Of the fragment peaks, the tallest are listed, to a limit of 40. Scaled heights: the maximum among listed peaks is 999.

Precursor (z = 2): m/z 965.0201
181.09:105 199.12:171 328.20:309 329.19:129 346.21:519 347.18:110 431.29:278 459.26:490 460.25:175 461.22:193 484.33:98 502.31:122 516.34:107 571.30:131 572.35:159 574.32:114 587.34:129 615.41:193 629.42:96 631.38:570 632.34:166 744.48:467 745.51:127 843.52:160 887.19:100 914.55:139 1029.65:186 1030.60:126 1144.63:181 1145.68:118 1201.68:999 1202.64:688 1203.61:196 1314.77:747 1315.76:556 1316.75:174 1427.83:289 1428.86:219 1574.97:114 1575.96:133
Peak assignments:
- 346.21: y3+
- 461.22: y4+
- 574.32: y5+
- 631.38: y6+
- 744.48: y7+
- 843.52: y8+
- 914.55: y9+
- 1029.65: y10+
- 1144.63: y11+
- 1201.68: y12+
- 1314.77: y13+
- 1427.83: y14+
- 1574.97: y15+
- 887.19: y17++
- 502.31: b5+
- 615.41: b6+
- 328.20: y3-H2O+
- 484.33: b5-H2O+
- 587.34: a6+
- 632.34: y6+ isotope
- 745.51: y7+ isotope
- 1030.60: y10+ isotope
- 1145.68: y11+ isotope
- 1202.64: y12+ isotope
- 1315.76: y13+ isotope
- 1428.86: y14+ isotope
- 1575.96: y15+ isotope
First choice: GVPTFIIGDDAVIGLDQAK
Estimated confidence: 0.99
Modified residues: none
Formula: C87H141N21O28
Precursor mass error: +0.1 ppm
Share of listed intensity explained: 77%
Residues whose order the peaks leave open: G1-V2, P3-T4, Q17-K19

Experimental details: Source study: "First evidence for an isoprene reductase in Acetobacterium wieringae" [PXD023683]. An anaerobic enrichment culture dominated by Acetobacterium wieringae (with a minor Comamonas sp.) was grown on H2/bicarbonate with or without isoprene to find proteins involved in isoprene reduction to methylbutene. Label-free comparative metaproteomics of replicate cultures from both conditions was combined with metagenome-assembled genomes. Recorded for this sample: organism: enrichment culture (Acetobacterium wieringae and Comamonas sp.); material: cells; medium: H2/bicarbonate minimal medium; treatment: no isoprene; time: 10 days. The proteins had been digested by trypsin. The instrument was Orbitrap Fusion Lumos, and the fragmentation method was HCD. Fragment masses are of low resolution, good to about 0.5 m/z.